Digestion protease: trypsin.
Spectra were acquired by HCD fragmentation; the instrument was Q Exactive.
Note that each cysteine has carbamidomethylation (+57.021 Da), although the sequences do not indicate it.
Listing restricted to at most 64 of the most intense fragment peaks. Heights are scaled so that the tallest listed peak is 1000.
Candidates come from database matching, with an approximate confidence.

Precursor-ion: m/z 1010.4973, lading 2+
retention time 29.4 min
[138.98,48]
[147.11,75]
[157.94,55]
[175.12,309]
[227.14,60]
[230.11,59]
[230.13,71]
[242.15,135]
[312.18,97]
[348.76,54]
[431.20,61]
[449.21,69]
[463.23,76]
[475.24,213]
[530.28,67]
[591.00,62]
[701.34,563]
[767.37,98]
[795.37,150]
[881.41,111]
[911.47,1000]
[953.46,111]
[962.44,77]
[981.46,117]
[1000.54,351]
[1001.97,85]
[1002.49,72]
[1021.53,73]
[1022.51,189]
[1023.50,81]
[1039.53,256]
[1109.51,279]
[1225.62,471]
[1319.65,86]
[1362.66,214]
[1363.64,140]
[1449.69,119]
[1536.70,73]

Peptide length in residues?
Peptide length = 16 residues.

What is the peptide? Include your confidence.
IQQNSSHWQPLPEYHR
Conf.: secure

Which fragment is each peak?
[(911.47, "y7"), (701.34, "y5"), (1225.62, "y9"), (175.12, "y1"), (1109.51, "b9"), (1039.53, "y8"), (1362.66, "y10"), (475.24, "y3"), (1022.51, "y8-NH3"), (795.37, "b7"), (242.15, "b2"), (1449.69, "y11"), (981.46, "b8"), (881.41, "y14-NH3²⁺"), (953.46, "a8"), (312.18, "y2"), (1319.65, "b11"), (1001.97, "precursor-NH3²⁺"), (1021.53, "y8-H2O")]

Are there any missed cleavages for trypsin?
Zero.